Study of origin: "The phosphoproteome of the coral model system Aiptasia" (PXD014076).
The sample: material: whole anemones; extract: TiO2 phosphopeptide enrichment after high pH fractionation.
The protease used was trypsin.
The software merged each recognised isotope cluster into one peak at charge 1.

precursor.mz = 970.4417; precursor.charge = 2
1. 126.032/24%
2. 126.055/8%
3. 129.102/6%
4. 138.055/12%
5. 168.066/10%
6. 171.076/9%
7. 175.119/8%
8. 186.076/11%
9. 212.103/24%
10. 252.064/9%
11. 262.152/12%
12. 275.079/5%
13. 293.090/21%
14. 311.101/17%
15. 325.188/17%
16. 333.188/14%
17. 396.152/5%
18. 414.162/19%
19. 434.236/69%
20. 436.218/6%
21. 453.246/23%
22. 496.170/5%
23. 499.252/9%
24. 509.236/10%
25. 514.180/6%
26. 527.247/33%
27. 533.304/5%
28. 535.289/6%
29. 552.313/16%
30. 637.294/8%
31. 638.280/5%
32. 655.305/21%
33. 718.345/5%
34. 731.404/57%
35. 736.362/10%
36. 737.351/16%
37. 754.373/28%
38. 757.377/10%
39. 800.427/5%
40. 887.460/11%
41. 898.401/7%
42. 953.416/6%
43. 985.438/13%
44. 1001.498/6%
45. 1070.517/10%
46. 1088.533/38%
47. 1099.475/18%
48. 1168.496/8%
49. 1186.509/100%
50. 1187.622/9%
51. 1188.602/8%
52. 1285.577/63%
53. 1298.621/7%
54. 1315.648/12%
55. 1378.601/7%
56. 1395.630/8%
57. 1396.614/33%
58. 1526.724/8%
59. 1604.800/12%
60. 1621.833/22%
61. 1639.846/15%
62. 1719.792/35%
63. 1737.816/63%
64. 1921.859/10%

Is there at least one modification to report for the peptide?
Yes, this peptide carries phosphorylation on S11.

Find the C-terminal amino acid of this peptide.
R = arginine.

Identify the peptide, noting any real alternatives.
DSPNLQVSNSS[+79.9663]PTVTASR (very high, 98%)

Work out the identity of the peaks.
175.119 y1; 212.103 int PN; 262.152 y2; 325.188 int PNL; 333.188 y3; 396.152 b4-H2O; 414.162 b4; 434.236 y4; 453.246 int PNLQ; 499.252 a5; 509.236 b5-H2O; 527.247 b5; 533.304 y5; 552.313 int PNLQV; 637.294 b6-H2O; 638.280 b6-NH3; 655.305 b6; 731.404 y7; 736.362 b7-H2O; 737.351 b7-NH3; 754.373 b7; 800.427 y8-H3PO4; 887.460 y9-H3PO4; 898.401 y8; 985.438 y9; 1001.498 y10-H3PO4; 1088.533 y11-H3PO4; 1099.475 y10; 1168.496 y11-H2O; 1186.509 y11; 1285.577 y12; 1395.630 y13-H2O; 1396.614 y13-NH3; 1526.724 y14; 1639.846 y16-H3PO4; 1719.792 y16-H2O; 1737.816 y16

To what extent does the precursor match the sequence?
m/z (calc) = 970.4415; error = +0.2 ppm.